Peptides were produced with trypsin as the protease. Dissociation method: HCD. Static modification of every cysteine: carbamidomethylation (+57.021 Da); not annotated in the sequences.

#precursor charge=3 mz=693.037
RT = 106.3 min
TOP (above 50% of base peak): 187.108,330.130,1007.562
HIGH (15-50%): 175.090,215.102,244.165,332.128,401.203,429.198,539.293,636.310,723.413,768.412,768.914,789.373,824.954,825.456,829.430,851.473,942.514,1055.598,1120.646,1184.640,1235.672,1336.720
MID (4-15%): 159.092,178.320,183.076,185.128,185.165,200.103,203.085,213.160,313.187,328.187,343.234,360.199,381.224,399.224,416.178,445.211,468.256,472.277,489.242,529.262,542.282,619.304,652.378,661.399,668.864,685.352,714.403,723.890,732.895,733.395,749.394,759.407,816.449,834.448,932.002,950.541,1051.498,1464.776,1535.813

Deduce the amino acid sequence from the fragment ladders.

Given a precursor m/z of 693.037 and a charge of 3+, the neutral mass equals 2076.089 Da.

Take water plus a proton (19.018) as the start and read the y series from the C-terminus:
y2 244.165: +225.147 = a gap that may be K + P (this step gives no order)
y3 381.224: +137.059 = H
y4 468.256: +87.032 = S
y5 539.293: +71.037 = A
y6 652.378: +113.085 = L/I
y7 723.413: +71.035 = A
y8 851.473: +128.060 = Q
y9 950.541: +99.068 = V
y10 1007.562: +57.021 = G
y11 1120.646: +113.084 = L/I
y12 1235.672: +115.026 = D
y13 1336.720: +101.048 = T
y14 1464.776: +128.056 = Q
y15 1535.813: +71.037 = A
Interval from the last y ion to the full peptide (MH+): 541.28 = residues not identified by this step

b ladder (N-terminus first), start = proton (1.007):
b2 215.102: +214.095 = a gap that may be D + V (this step gives no order)
b3 330.130: +115.028 = D
b4 429.198: +99.068 = V
b5 542.282: +113.084 = L/I

Putting the steps together: (214.095 Da)DVLAQTDLGVQALASH(225.147 Da). This is not a full sequence. L = Leu or Ile.

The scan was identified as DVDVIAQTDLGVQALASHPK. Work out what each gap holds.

214.095: DV, 214.095 by calculation
225.147: PK, 225.148 by calculation
Its calculated mass is 2076.085 Da, and the precursor gives 2076.089.

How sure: probable
Close rivals: DVDVLAQTDLGVQALASHPK (unlikely)
Ion assignments, assuming the first:
185.128 → int(IA)
185.165 → int(VI-CO)
187.108 → a2
200.103 → int(AQ)
213.160 → int(VI)
215.102 → b2
244.165 → y2
313.187 → int(IAQ)
328.187 → int(DVI)
330.130 → b3
381.224 → y3
399.224 → int(DVIA)
401.203 → a4
416.178 → int(AQTD)
429.198 → b4
468.256 → y4
539.293 → y5
542.282 → b5
652.378 → y6
668.864 → y13++
723.413 → y7
723.890 → y14-H2O++
732.895 → y14++
733.395 → y14++ isotope
759.407 → y15-H2O++
768.412 → y15++
768.914 → y15++ isotope
824.954 → y16++
825.456 → y16++ isotope
834.448 → y8-NH3
851.473 → y8
932.002 → y18++
950.541 → y9
1007.562 → y10
1120.646 → y11
1235.672 → y12
1336.720 → y13
1464.776 → y14
1535.813 → y15
Probable second peptide in the scan: AMEIIDELEPVK (2+), giving b2 203.085, b3 332.128, y3 343.234, b4 445.211, y4 472.277, y6 714.403, y7 829.430, y8 942.514, y9 1055.598, y10 1184.640